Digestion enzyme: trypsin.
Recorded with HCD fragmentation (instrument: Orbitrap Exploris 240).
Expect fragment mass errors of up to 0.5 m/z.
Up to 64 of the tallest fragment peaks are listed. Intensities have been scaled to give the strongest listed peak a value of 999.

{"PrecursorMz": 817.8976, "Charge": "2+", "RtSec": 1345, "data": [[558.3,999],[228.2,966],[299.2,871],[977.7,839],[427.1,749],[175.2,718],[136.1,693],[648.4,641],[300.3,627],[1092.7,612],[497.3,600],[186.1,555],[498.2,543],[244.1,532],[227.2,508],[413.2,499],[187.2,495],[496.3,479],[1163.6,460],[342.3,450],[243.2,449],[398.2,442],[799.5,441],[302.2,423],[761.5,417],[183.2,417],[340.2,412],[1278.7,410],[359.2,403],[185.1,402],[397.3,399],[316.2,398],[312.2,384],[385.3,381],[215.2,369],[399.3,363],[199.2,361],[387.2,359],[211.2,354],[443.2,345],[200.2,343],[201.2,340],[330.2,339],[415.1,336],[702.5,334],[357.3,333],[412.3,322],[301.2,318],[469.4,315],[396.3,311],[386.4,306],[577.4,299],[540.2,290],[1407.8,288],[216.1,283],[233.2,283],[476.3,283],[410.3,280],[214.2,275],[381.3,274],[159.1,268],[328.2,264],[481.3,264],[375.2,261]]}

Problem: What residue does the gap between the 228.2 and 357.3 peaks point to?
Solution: The gap is 129.1, which matches glutamate (E), residue mass 129.0.

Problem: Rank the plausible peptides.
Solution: LNEDADSEIATTSLR (99%)

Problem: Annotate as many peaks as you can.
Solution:
ion	m/z
y(1)	175.2
b(2)	228.2
b(3)-NH3	340.2
b(3)	357.3
y(3)	375.2
y(7)²⁺	381.3
y(4)	476.3
y(5)	577.4
y(6)	648.4
y(7)	761.5
y(9)	977.7
y(10)	1092.7
y(11)	1163.6
y(12)	1278.7
y(13)	1407.8

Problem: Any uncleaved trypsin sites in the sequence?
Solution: There are none.

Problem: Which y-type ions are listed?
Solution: y1, y3, y4, y5, y6, y7, y9, y10, y11, y12 and y13.

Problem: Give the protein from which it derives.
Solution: E3 SUMO-protein ligase PIAS3 isoform X1 (551174, A0A7M7R7G6), residues 360 to 374.